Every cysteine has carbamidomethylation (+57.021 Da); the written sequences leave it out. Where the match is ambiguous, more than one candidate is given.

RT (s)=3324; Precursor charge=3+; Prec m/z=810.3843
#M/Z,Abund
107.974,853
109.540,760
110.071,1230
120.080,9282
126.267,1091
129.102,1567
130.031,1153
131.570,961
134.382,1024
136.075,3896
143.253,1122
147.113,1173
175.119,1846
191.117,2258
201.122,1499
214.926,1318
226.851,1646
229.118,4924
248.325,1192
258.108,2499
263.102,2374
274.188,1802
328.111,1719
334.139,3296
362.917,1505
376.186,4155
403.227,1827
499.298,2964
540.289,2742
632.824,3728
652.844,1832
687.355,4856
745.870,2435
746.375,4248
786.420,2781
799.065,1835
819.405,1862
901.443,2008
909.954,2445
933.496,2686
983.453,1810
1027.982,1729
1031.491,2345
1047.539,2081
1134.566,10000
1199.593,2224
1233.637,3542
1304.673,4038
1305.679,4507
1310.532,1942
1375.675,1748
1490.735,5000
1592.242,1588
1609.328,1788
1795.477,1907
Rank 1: LDFADETFDAAVSNFVFHEVR
Certainty: confident, 99%
Modifications: none; Calculated mass: 2428.1335 Da; Precursor error: -1.0 ppm; Matched intensity: 63%; Backbone bonds with an ion: 15 of 20; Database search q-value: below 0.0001; Neutral mass: 2428.131 Da; Residues the ladder does not order: L1-D2, A4-T7, D9-A10
What each peak is:
110.071 Imm-H
120.080 Imm-F
175.119 y1
201.122 a2
229.118 b2
258.108 int DAA
263.102 int DF
274.188 y2
334.139 int DFA
376.186 b3
403.227 y3
540.289 y4
652.844 y11^2
687.355 y5
745.870 y13^2
746.375 y13^2 iso1
786.420 y6
819.405 y14^2
933.496 y7
983.453 y17-NH3^2
1047.539 y8
1134.566 y9
1233.637 y10
1304.673 y11
1305.679 y11 iso1
1490.735 y13

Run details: The sample under study is from Prevotella intermedia ATCC 25611 = DSM 20706. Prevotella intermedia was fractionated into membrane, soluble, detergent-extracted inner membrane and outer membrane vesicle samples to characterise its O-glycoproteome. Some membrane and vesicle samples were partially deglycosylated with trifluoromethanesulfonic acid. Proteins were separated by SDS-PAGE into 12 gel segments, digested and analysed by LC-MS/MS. Sample conditions: strain: ATCC 25611. Proteins were subjected to digestion with trypsin. Measurements were performed with Orbitrap Fusion Lumos as the instrument.